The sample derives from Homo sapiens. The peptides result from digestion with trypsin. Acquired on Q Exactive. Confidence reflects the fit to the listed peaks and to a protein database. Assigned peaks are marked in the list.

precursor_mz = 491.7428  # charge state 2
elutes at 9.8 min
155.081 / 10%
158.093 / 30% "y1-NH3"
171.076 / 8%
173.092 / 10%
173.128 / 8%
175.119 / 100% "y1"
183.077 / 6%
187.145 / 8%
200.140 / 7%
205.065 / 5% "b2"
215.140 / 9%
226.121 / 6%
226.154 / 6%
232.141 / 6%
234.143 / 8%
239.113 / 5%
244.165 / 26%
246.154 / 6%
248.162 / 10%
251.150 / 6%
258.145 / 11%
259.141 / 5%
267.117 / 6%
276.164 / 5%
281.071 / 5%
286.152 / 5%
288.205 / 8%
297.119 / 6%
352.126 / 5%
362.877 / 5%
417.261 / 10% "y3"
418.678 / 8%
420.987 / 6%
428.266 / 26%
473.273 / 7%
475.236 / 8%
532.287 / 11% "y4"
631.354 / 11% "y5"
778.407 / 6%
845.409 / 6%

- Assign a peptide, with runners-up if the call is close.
  M(+15.99)GFVDNKR - secure, 99%